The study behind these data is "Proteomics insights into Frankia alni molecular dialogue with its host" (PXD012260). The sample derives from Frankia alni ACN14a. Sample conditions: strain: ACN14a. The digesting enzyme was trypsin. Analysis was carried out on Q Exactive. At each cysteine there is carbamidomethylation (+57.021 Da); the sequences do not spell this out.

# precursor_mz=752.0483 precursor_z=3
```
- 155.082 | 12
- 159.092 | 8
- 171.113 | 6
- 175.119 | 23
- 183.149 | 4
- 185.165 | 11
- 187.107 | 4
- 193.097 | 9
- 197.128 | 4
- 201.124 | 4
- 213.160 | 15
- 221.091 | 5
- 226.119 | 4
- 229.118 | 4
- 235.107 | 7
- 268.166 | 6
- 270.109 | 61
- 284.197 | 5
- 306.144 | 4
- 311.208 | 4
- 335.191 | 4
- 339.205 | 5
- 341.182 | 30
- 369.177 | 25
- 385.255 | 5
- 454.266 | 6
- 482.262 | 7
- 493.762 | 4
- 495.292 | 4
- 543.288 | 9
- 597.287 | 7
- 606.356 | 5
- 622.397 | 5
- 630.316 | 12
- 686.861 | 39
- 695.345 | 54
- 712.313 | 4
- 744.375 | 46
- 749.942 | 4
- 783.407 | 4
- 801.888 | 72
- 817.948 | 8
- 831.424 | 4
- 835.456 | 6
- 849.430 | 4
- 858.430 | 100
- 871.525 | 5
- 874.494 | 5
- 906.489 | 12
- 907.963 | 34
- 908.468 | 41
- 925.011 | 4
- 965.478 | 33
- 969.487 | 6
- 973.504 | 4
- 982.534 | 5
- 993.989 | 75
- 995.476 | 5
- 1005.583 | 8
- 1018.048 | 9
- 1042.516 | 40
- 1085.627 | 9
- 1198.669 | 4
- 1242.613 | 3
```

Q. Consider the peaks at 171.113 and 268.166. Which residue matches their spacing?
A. The spacing of 97.053 matches proline (P), whose residue mass is 97.053.

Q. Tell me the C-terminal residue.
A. R = arginine.

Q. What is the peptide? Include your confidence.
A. GLPGDVLDDLSWWTRPAAER (99%)

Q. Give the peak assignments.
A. internal PG (155.082), immonium W (159.092), b2 (171.113), y1 (175.119), internal VL-CO (185.165), internal LS (201.124), internal VL (213.160), internal LD (229.118), b3 (268.166), internal PGD (270.109), internal PGDV (369.177), internal PGDVL (482.262), y8 2+ (493.762), y5 (543.288), internal PGDVLD (597.287), y10 2+ (630.316), y11 2+ (686.861), y18 3+ (695.345), y12 2+ (744.375), y7-NH3 (783.407), y13 2+ (801.888), y14-H2O 2+ (849.430), y14 2+ (858.430), y15 2+ (907.963), y15 2+ 13C (908.468), y16 2+ (965.478), y8-NH3 (969.487), y17 2+ (993.989), y18 2+ (1042.516), y10-NH3 (1242.613)